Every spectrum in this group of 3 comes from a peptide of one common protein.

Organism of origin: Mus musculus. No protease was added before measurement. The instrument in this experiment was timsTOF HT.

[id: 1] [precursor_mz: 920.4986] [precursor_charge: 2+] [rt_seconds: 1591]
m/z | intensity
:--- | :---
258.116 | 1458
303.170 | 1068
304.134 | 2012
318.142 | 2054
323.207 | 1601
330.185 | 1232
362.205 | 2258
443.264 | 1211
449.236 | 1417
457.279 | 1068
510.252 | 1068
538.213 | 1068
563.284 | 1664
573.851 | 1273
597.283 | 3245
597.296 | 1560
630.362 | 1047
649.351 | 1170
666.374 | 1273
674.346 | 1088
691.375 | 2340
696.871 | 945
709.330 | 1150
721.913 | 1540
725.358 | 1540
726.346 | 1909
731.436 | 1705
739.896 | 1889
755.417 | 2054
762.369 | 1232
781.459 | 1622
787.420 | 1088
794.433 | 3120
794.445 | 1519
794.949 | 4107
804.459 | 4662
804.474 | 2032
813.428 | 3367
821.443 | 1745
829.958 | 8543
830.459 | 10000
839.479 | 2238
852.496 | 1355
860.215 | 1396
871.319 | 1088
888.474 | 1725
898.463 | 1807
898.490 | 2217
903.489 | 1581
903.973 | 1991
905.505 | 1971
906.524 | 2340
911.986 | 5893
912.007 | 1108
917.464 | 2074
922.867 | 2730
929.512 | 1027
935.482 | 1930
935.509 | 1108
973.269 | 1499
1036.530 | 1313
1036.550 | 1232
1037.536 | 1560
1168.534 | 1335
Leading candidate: TLFSNKITPIQSKEAY (prob. 99%)
Fragment matches: 362.205 = b3; 449.236 = b4; 457.279 = int NKIT; 510.252 = y4; 563.284 = b5; 597.283 = y5; 630.362 = y11-H2O²⁺; 674.346 = b6-NH3; 691.375 = b6; 739.896 = y13²⁺; 787.420 = b7-NH3; 794.445 = b14²⁺; 804.459 = b7; 813.428 = y14²⁺; 821.443 = b15-NH3²⁺; 829.958 = b15²⁺; 830.459 = b15²⁺ iso1; 888.474 = b8-NH3; 905.505 = b8; 911.986 = prec-NH3²⁺; 917.464 = y8-H2O; 935.482 = y8; 1036.530 = y9; 1037.536 = y9 iso1

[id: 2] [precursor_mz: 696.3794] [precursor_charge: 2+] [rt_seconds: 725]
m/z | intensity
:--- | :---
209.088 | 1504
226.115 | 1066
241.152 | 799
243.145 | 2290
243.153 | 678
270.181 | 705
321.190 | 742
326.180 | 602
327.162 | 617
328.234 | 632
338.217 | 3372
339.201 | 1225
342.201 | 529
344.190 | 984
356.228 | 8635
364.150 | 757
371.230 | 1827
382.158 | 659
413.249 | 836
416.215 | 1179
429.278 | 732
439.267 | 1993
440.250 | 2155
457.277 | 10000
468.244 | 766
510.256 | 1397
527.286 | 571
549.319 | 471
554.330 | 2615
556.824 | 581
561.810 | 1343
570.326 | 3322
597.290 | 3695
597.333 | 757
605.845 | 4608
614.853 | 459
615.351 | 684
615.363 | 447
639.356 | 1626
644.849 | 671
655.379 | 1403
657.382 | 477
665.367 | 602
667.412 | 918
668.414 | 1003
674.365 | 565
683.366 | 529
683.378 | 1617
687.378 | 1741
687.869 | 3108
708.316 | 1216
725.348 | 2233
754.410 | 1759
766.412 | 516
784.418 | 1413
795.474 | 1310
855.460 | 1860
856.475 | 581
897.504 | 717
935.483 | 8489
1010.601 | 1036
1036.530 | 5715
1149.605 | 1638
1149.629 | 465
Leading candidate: NKITPIQSKEAY (prob. 99%)
Fragment matches: 226.115 = b2-NH3; 243.145 = b2; 326.180 = int QSK-H2O; 328.234 = a3; 338.217 = b3-H2O; 339.201 = b3-NH3; 344.190 = int QSK; 356.228 = b3; 364.150 = y3-H2O; 382.158 = y3; 416.215 = int SKEA; 439.267 = b4-H2O; 440.250 = b4-NH3; 457.277 = b4; 468.244 = y8²⁺; 510.256 = y4; 554.330 = b5; 561.810 = b10-NH3²⁺; 570.326 = b10²⁺; 597.290 = y5; 597.333 = b11-NH3²⁺; 605.845 = b11²⁺; 639.356 = y11²⁺; 667.412 = b6; 687.378 = prec-H2O²⁺; 687.869 = prec-NH3²⁺; 708.316 = y6-NH3; 725.348 = y6; 795.474 = b7; 935.483 = y8; 1010.601 = b9; 1036.530 = y9; 1149.605 = y10

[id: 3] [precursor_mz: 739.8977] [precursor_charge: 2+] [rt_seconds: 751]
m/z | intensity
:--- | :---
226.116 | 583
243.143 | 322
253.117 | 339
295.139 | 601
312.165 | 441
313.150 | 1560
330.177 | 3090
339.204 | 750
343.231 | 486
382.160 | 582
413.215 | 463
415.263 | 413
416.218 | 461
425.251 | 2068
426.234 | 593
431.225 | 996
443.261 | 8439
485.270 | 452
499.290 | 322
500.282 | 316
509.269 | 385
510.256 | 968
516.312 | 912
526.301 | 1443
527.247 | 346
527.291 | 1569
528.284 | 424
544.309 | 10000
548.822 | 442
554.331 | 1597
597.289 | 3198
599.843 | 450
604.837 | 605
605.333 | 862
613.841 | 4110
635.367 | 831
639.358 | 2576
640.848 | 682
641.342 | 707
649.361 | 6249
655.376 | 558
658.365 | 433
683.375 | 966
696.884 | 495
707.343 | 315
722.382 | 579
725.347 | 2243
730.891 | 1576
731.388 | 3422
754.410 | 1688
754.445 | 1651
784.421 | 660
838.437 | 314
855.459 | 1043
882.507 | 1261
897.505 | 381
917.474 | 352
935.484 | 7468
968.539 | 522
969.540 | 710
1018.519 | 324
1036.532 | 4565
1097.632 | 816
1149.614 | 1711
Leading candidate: SNKITPIQSKEAY (prob. 99%)
Fragment matches: 243.143 = int NK; 253.117 = y2; 312.165 = b3-H2O; 313.150 = b3-NH3; 330.177 = b3; 339.204 = int PIQ; 382.160 = y3; 415.263 = a4; 416.218 = int SKEA; 425.251 = b4-H2O; 426.234 = b4-NH3; 443.261 = b4; 485.270 = b9²⁺; 510.256 = y4; 516.312 = a5; 526.301 = b5-H2O; 544.309 = b5; 554.331 = int PIQSK; 597.289 = y5; 604.837 = b11-H2O²⁺; 605.333 = b11-NH3²⁺; 613.841 = b11²⁺; 639.358 = y11²⁺; 640.848 = b12-NH3²⁺; 649.361 = b12²⁺; 683.375 = int PIQSKE; 707.343 = y6-H2O; 725.347 = y6; 730.891 = prec-H2O²⁺; 731.388 = prec-NH3²⁺; 754.445 = b7; 838.437 = y7; 882.507 = b8; 917.474 = y8-H2O; 935.484 = y8; 969.540 = b9; 1018.519 = y9-H2O; 1036.532 = y9; 1097.632 = b10; 1149.614 = y10

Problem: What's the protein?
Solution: Adenylate kinase 4, mitochondrial (Ak4, Q9WUR9).

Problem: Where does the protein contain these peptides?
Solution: TLFSNKITPIQSKEAY (208-223), SNKITPIQSKEAY (211-223), NKITPIQSKEAY (212-223).

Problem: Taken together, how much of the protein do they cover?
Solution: 16 of 223 residues; coverage 7%.